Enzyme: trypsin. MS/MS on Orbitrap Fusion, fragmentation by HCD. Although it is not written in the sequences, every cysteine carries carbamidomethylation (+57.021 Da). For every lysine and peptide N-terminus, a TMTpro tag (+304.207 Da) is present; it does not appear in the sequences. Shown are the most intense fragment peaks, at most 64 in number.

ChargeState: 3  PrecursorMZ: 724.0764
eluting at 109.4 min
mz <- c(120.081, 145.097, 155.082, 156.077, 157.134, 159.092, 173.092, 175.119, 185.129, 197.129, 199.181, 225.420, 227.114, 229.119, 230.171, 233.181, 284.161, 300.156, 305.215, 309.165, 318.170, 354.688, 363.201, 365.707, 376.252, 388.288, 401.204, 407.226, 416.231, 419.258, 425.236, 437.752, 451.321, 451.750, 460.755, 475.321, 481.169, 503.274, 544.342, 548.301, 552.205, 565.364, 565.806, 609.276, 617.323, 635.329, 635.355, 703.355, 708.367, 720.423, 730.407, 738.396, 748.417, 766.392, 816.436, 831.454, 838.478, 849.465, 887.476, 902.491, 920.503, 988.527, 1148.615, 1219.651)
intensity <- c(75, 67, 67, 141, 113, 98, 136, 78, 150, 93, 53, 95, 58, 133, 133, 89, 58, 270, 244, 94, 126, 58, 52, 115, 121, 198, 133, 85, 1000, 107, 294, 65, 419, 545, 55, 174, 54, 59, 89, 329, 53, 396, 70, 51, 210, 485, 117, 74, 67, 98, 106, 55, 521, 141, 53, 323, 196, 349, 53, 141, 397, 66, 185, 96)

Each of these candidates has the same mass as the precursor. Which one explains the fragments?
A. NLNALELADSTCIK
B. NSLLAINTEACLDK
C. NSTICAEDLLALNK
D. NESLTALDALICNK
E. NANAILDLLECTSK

Which one? D, NESLTALDALICNK. Matched fragment ions of the b and y series: 2 for A, 2 for B, 4 for C, 12 for D and 4 for E.

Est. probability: 0.99
Assigned peaks: 145.097 int TA-CO | 155.082 int TA-H2O | 157.134 int AL-CO | 173.092 int TA | 185.129 int AL | 229.119 int LD | 300.156 int ALD | 305.215 whole tag | 354.688 y3-NH3++ | 363.201 y3++ | 401.204 int TALD | 419.258 b1+ | 451.321 y1+ | 548.301 b2+ | 565.364 y2+ | 617.323 b3-H2O+ | 635.329 b3+ | 708.367 y3-NH3+ | 720.423 a4+ | 730.407 b4-H2O+ | 748.417 b4+ | 831.454 b5-H2O+ | 838.478 y4+ | 849.465 b5+ | 902.491 b6-H2O+ | 920.503 b6+ | 1148.615 b8+ | 1219.651 b9+